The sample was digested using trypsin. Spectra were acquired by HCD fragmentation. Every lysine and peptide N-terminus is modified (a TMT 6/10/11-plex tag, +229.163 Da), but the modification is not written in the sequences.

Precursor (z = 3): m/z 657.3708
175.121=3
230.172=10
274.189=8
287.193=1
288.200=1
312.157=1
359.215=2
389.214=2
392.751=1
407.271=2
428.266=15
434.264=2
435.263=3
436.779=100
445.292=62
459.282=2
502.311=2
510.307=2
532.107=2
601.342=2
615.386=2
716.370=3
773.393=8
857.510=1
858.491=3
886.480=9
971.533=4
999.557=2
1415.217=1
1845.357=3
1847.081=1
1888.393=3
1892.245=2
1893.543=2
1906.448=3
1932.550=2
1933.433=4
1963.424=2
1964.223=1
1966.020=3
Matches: {"EIEDGLINNQILDVR": "secure, 99%"}
Monoisotopic mass: 1969.0683 Da | Precursor error: +11.3 ppm | Intensity explained: 19% | Precursor neutral mass: 1969.091 Da | Residues whose order the peaks leave open: I2-E3, N8-Q10
Matched peaks:
175.121=3 = y1
230.172=10 = intact tag
274.189=8 = y2
287.193=1 = unassigned
288.200=1 = unassigned
312.157=1 = unassigned
359.215=2 = b1
389.214=2 = y3
392.751=1 = unassigned
407.271=2 = unassigned
428.266=15 = unassigned
434.264=2 = unassigned
435.263=3 = unassigned
436.779=100 = unassigned
445.292=62 = unassigned
459.282=2 = unassigned
502.311=2 = unassigned
510.307=2 = unassigned
532.107=2 = unassigned
601.342=2 = b3
615.386=2 = y5
716.370=3 = b4
773.393=8 = b5
857.510=1 = unassigned
858.491=3 = unassigned
886.480=9 = b6
971.533=4 = y8
999.557=2 = b7
1415.217=1 = unassigned
1845.357=3 = unassigned
1847.081=1 = unassigned
1888.393=3 = unassigned
1892.245=2 = unassigned
1893.543=2 = unassigned
1906.448=3 = unassigned
1932.550=2 = unassigned
1933.433=4 = unassigned
1963.424=2 = unassigned
1964.223=1 = unassigned
1966.020=3 = unassigned